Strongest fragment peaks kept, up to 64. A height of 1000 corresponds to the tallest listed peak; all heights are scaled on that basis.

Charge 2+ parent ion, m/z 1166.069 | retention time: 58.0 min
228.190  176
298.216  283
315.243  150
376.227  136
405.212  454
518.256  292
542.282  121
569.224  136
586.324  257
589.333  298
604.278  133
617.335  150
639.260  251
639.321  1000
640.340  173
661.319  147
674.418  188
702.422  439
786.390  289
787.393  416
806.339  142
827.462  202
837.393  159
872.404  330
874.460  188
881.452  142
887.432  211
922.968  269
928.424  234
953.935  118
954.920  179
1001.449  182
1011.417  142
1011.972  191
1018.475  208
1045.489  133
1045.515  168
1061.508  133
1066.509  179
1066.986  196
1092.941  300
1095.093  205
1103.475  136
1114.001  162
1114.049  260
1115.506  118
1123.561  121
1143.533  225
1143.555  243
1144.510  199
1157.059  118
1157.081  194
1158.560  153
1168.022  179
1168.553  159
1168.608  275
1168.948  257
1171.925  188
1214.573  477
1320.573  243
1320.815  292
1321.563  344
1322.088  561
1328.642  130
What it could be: {"VVVQYLGDENVAEEFPHGNSK": "99%"}
PTMs: none
Theoretical neutral mass: 2330.1179 Da
Explained intensity: 28%
Bond coverage: 11 of 20
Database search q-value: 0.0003
Order not fixed by the main ion series: Q4-Y5, G7-D8, A12-E14, P16-H17, G18-K21
Peak labels:
228.190  176 <none>
298.216  283 <b(3)>
315.243  150 <none>
376.227  136 <none>
405.212  454 <y(4)>
518.256  292 <none>
542.282  121 <none>
569.224  136 <none>
586.324  257 <none>
589.333  298 <b(5)>
604.278  133 <none>
617.335  150 <none>
639.260  251 <none>
639.321  1000 <y(6)>
640.340  173 <none>
661.319  147 <none>
674.418  188 <none>
702.422  439 <b(6)>
786.390  289 <y(7)>
787.393  416 <none>
806.339  142 <y(15)-H2O 2+>
827.462  202 <none>
837.393  159 <none>
872.404  330 <none>
874.460  188 <b(8)>
881.452  142 <none>
887.432  211 <none>
922.968  269 <none>
928.424  234 <none>
953.935  118 <none>
954.920  179 <none>
1001.449  182 <none>
1011.417  142 <none>
1011.972  191 <none>
1018.475  208 <none>
1045.489  133 <none>
1045.515  168 <none>
1061.508  133 <none>
1066.509  179 <none>
1066.986  196 <y(19) 2+>
1092.941  300 <none>
1095.093  205 <none>
1103.475  136 <none>
1114.001  162 <none>
1114.049  260 <none>
1115.506  118 <y(10)>
1123.561  121 <none>
1143.533  225 <none>
1143.555  243 <none>
1144.510  199 <none>
1157.059  118 <precursor-H2O 2+>
1157.081  194 <none>
1158.560  153 <none>
1168.022  179 <none>
1168.553  159 <none>
1168.608  275 <none>
1168.948  257 <none>
1171.925  188 <none>
1214.573  477 <y(11)>
1320.573  243 <none>
1320.815  292 <none>
1321.563  344 <none>
1322.088  561 <none>
1328.642  130 <y(12)>

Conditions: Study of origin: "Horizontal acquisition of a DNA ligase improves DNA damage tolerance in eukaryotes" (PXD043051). The sample analysed here came from Adineta vaga. Recorded for this sample: material: whole animal soluble protein extract. The digesting enzyme was trypsin. Note that the instrument was timsTOF Pro.